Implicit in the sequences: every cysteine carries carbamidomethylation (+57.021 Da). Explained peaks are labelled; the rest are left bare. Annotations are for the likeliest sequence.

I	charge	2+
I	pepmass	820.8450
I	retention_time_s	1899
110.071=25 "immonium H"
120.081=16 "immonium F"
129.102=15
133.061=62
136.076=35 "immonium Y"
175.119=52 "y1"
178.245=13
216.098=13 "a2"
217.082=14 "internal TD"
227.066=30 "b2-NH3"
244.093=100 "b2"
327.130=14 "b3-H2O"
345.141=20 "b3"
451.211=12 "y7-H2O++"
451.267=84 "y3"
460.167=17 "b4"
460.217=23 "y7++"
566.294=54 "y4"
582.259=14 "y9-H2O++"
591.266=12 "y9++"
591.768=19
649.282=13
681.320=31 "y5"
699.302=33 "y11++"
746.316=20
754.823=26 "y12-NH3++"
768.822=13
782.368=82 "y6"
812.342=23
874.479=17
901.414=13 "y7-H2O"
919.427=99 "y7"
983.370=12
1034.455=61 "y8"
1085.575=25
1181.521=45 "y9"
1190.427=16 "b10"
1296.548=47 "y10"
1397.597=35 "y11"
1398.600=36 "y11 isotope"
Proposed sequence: DQTDFDHTDDYIR (confidence 99%)
Modified residues: none
Molecular formula: C69H97N19O28
Monoisotopic mass: 1639.6750 Da
Intensity explained: 82%
Backbone bonds with an ion: 10 of 12
Order taken from the database: D1-Q2, Y11-I12

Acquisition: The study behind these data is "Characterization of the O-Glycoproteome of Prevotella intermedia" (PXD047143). organism=Prevotella intermedia ATCC 25611 = DSM 20706. Experimental condition: strain: ATCC 25611. Enzymatic digestion was performed using trypsin. Instrument: Orbitrap Fusion Lumos.